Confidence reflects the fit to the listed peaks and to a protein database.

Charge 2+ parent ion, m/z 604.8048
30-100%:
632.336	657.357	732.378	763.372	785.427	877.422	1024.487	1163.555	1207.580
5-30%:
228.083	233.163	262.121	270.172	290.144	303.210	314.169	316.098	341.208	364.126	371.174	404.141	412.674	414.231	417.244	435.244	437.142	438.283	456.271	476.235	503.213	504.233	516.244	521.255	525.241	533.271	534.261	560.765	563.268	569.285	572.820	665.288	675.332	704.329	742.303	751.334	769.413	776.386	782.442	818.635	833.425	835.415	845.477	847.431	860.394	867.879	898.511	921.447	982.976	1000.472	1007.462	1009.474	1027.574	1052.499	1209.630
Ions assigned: 877.422 [y7], 763.372 [y6], 1024.487 [y8], 632.336 [y5], 303.210 [y2], 1007.462 [y8-17], 569.285 [y9^2], 533.271 [y4], 860.394 [y7-17], 504.233 [y8-17^2], 516.244 [y4-17]
Ranking:
* ALFNMVDDRK, 99%
Formula: C52H85N15O16S
Monoisotopic mass: 1207.6019 Da
Precursor mass error: -5.7 ppm
Source protein: Cytosolic 5'-nucleotidase 1B (Nt5c1b, Q91YE9)
Protein positions: 277-286
Observed mass: 1207.595 Da

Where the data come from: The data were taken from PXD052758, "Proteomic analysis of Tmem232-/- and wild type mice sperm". The sample comes from Mus musculus. Conditions of this sample: material: sperm from caudal epididymis; time: 8 weeks old; multiplexed genotypes: Tmem232 knockout and wild type. Peptides were produced with trypsin as the protease. Mass spectrometer: timsTOF Pro. Processing: isotope clusters collapsed and converted to charge 1; other peaks left as measured.